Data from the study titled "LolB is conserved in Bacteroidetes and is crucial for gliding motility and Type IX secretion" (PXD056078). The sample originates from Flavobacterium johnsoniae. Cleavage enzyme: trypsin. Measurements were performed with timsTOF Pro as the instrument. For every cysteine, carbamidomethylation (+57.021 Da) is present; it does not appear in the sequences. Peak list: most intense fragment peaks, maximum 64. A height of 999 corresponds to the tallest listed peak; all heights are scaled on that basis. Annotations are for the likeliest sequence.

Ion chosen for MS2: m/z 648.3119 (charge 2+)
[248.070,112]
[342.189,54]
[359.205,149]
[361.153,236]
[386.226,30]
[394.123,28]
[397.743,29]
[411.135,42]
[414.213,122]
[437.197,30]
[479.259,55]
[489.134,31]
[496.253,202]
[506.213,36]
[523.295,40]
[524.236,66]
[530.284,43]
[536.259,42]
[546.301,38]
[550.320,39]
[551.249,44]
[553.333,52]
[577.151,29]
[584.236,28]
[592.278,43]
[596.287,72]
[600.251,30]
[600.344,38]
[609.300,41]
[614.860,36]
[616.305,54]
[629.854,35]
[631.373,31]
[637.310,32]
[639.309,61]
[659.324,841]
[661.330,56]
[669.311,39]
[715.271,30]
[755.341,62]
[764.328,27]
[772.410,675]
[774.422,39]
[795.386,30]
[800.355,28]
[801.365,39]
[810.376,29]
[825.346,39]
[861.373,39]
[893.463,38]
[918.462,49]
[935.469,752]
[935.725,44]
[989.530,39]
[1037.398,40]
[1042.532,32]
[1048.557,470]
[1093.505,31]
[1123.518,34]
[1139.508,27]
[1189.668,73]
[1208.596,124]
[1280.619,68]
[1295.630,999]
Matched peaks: b2 (248.070); y3 (359.205); b3 (361.153); IYH internal (414.213); y4 (496.253); b4-H2O (506.213); y9-NH3^2+ (596.287); b5 (637.310); parent-H2O^2+ (639.309); y5 (659.324); y6 (772.410); b6 (800.355); y7-NH3 (918.462); y7 (935.469); y8 (1048.557); y9 (1208.596)
Candidate sequences: {"SCLYIYHPSR": "near certain"}
Modified residues: only the fixed ones; Theoretical neutral mass: 1294.6128 Da; Precursor mass error: -2.8 ppm; Bonds covered: 7 of 9; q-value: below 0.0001; Observed mass: 1294.609 Da; Residues whose order the peaks leave open: P8-R10